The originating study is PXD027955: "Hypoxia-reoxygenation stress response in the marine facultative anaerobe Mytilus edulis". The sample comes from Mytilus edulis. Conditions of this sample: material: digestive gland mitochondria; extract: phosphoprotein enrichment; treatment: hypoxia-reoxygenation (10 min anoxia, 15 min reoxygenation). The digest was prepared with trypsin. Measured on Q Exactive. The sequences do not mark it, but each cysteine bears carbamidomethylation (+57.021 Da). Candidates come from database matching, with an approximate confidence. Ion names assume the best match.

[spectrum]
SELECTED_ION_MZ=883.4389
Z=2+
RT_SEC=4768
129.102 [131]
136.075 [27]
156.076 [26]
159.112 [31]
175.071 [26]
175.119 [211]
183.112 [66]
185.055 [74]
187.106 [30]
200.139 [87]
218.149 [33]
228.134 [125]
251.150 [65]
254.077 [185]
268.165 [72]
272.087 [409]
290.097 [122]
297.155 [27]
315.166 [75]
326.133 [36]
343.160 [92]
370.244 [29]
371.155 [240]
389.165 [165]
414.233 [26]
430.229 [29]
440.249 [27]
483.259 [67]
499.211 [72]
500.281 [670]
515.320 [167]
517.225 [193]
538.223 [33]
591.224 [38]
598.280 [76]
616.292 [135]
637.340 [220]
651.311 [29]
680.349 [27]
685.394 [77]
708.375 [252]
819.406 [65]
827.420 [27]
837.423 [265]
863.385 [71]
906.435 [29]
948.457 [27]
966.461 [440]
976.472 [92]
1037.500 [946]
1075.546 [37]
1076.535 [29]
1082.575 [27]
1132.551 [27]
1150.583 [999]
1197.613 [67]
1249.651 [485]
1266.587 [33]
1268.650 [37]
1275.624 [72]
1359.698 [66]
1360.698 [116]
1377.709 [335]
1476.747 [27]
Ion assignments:
y(1)	175.119
y(4)	500.281
y(5)	637.340
y(6)	708.375
y(7)	837.423
y(8)	966.461
y(9)	1037.500
y(10)	1150.583
y(11)	1249.651
y(12)	1377.709
b(3)	290.097
b(4)	389.165
b(5)	517.225
b(6)	616.292
b(12)	1266.587
y(4)-NH3	483.259
y(7)-H2O	819.406
y(8)-H2O	948.457
y(12)-H2O	1359.698
y(12)-H2O(2+)	680.349
b(2)-H2O	185.055
b(3)-H2O	272.087
b(4)-H2O	371.155
b(5)-H2O	499.211
b(6)-H2O	598.280
a(2)	175.071
int. SV-CO	159.112
int. SV	187.106
int. VQ-CO	200.139
int. VQ	228.134
int. SVQ-H2O	297.155
int. SVQ	315.166
int. SVQV	414.233
Best hit: DSSVQVLAEEAHPIDR
Posterior probability: 99%
Chemical formula: C74H120N22O28
Mass error: -0.6 ppm
Intensity explained: 79%
Bond coverage: 11 of 15
Protein match: F-ATPase delta subunit (MEDL_4735, A0A8S3Q2E4)
Organism: Mytilus edulis
Observed mass: 1764.863 Da
Order not shown by the fragments: D1-S3, P13-D15